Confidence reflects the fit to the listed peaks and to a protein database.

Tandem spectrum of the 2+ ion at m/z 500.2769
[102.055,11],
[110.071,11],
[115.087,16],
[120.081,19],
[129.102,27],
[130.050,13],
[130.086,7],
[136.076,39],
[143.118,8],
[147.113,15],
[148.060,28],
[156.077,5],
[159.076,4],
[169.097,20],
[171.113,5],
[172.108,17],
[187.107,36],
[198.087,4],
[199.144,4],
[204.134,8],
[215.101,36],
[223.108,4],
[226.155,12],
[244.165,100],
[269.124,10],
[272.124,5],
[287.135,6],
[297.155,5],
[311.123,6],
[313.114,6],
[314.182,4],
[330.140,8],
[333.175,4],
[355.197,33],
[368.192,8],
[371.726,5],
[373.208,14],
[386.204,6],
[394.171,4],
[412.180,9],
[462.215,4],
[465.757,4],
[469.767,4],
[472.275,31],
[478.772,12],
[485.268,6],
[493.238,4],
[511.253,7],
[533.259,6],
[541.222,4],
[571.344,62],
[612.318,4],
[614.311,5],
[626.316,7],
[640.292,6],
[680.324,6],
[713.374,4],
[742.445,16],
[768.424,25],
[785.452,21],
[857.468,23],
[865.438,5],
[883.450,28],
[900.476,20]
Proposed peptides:
* VDGR(+0.98)VVEPK: 0.90
Formula: C43H74N12O15; Mass error: -0.4 ppm; Explained intensity: 58%; Backbone bonds with an ion: 8 of 8; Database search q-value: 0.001; Observed mass: 998.539 Da; Order not fixed by the main ion series: none
Assignments: 102.055 imm E; 129.102 y1-H2O; 130.086 y1-NH3; 147.113 y1; 187.107 a2; 199.144 internal VV; 215.101 b2; 226.155 y2-H2O; 244.165 y2; 272.124 b3; 314.182 internal GR(+0.98)V; 330.140 internal DGR(+0.98); 355.197 y3-H2O; 373.208 y3; 412.180 b4-NH3; 472.275 y4; 485.268 internal R(+0.98)VVE; 511.253 b5-NH3; 571.344 y5; 768.424 y7-NH3; 785.452 y7; 883.450 y8-NH3; 900.476 y8

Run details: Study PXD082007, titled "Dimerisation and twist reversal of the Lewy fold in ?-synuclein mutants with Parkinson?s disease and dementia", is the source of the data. Biological source: Homo sapiens. Sample conditions: material: brain; extract: sarkosyl-insoluble fraction; method: label-free LC-MS/MS, Q Exactive Plus. The sample was digested using trypsin. Fragmented using HCD.